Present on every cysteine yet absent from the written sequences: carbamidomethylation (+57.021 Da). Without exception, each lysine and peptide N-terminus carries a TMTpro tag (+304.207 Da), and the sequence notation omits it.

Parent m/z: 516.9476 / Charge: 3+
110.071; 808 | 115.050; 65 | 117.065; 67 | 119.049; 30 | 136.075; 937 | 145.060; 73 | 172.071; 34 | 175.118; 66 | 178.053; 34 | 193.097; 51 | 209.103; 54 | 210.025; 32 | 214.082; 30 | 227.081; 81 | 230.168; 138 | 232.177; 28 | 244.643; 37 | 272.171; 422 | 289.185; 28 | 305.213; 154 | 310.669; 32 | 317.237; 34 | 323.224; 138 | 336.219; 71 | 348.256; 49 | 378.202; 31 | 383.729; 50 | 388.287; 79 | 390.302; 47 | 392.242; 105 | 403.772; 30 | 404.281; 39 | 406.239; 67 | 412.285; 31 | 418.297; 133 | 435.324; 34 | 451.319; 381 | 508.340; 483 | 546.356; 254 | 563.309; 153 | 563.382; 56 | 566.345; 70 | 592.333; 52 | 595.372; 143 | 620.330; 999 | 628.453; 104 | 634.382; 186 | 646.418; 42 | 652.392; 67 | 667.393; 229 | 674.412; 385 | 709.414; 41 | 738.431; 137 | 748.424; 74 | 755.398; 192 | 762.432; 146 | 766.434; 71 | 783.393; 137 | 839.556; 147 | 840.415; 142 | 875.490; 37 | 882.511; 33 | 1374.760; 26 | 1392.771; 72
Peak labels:
- 451.319: y1 +K
- 508.340: y2 +G
- 595.372: y3 +S
- 652.392: y4 +G
- 709.414: y5 +G
- 766.434: y6 +G
- 563.309: b4
- 620.330: b5 +G
- 783.393: b6 +Y
- 840.415: b7 +G
- 289.185: y3-H2O(2+)
- 634.382: y4-H2O
- 748.424: y6-H2O
- 592.333: a5
- 755.398: a6
- 115.050: int. GG
- 117.065: int. SG-CO
- 145.060: int. SG
- 172.071: int. GGG
- 136.075: immonium Y
- 305.213: whole tag
Possible sequences:
1. GSGGGYGGGSGK, probability 0.99
Theoretical neutral mass: 1547.8189 Da | Intensity explained: 50% | Bonds covered: 8 of 11 | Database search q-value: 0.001 | From protein: Keratin, type I cytoskeletal 9 (KRT9, P35527) | Location: 608-619 | Protein's organism: Homo sapiens | Observed mass: 1547.821 Da | Cleavage: one end was not made by the enzyme | Residues whose order the peaks leave open: G1-G4

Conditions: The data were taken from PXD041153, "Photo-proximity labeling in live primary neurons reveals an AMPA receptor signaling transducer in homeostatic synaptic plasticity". Sample source (organism): Rattus norvegicus. The proteins underwent trypsin digestion. MS instrument: Orbitrap Exploris 480. Fragment m/z values are singly charged equivalents where a charge could be assigned, and as recorded otherwise.